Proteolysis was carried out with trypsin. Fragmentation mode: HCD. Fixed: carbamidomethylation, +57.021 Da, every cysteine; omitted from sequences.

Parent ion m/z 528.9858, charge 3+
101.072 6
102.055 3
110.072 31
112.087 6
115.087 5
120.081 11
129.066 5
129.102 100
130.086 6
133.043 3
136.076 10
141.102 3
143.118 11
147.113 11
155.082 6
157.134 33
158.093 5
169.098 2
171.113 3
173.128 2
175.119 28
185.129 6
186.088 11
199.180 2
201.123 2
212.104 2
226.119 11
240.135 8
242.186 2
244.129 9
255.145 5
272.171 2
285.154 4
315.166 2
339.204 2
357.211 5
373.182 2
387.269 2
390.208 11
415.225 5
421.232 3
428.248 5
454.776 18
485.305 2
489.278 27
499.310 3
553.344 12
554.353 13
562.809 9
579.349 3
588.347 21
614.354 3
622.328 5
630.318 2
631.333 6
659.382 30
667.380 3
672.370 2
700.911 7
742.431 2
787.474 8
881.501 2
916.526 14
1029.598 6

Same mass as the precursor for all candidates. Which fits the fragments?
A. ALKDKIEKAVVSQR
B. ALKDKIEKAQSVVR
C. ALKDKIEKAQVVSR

It is A, ALKDKIEKAVVSQR. b and y ions that find a matching peak: 13 for A, 11 for B and 11 for C.

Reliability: high, 99%
Peak identities: immonium Q = 101.072; immonium E = 102.055; immonium R-NH3 = 112.087; a2 = 157.134; y1-NH3 = 158.093; y1 = 175.119; b2 = 185.129; int. VSQ = 315.166; int. LKD = 357.211; y3-NH3 = 373.182; y3 = 390.208; b4 = 428.248; b8-H2O²⁺ = 454.776; int. LKDK = 485.305; y4 = 489.278; b9²⁺ = 499.310; y10²⁺ = 579.349; y5 = 588.347; y6 = 659.382; y12²⁺ = 700.911; y7 = 787.474; y8 = 916.526; y9 = 1029.598